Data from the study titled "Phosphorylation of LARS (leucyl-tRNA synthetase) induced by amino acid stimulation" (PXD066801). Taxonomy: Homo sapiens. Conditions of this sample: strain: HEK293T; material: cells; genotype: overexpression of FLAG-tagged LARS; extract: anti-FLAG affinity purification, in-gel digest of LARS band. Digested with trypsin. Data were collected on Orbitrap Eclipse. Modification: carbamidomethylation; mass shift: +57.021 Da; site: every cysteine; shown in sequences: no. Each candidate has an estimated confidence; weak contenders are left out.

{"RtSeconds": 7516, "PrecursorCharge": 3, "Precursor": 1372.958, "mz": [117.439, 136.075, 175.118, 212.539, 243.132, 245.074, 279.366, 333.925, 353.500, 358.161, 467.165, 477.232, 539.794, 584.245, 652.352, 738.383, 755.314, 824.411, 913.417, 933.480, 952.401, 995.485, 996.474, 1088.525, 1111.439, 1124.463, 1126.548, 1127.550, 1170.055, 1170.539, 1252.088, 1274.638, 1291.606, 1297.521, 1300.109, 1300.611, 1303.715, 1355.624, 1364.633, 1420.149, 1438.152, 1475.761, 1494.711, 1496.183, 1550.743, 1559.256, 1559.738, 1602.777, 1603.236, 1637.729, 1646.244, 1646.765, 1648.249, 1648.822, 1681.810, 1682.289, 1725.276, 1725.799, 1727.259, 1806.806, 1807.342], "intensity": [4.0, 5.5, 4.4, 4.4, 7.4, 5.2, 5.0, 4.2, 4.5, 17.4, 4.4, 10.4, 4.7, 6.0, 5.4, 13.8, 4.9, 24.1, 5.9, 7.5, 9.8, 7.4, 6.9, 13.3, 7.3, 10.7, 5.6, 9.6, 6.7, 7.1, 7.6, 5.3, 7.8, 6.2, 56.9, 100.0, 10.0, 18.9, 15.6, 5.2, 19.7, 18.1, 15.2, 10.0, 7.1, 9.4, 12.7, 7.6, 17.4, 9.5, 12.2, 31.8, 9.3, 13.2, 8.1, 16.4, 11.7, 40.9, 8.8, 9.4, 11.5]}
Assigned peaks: 1300.611 (y24^2+i), 1300.109 (y24^2), 824.411 (y15^2), 1438.152 (y26^2), 1355.624 (y25-H2O^2), 1475.761 (y13), 358.161 (b3), 1364.633 (y25^2), 1494.711 (y27^2), 738.383 (y13^2), 1088.525 (y21^2), 1646.244 (y30^2), 1725.276 (y32^2), 477.232 (int SELF), 1303.715 (y11), 1637.729 (y30-NH3^2), 1806.806 (y33^2), 1559.256 (y28^2), 1291.606 (y24-NH3^2), 933.480 (y8), 995.485 (y19^2), 243.132 (b2), 1111.439 (b10-H2O), 1550.743 (y28-NH3^2), 1170.055 (y22^2), 136.075 (imm Y), 652.352 (y11^2), 245.074 (int ED), 755.314 (b6), 175.118 (y1)
Best hit: LEDFYSASSELFEPYYGEGGIDGDGDITRPENISAFR
Assignment confidence: near certain, 99%
Runners-up: none in contention
Modifications: none
Formula: C183H262N44O65
Theoretical neutral mass: 4115.8549 Da
Share of listed intensity explained: 60%
Cleavages seen: 19 of 36
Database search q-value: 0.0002
Source protein: Cap-specific mRNA (nucleoside-2'-O-)-methyltransferase 1 (CMTR1, Q8N1G2)
Taxon: Homo sapiens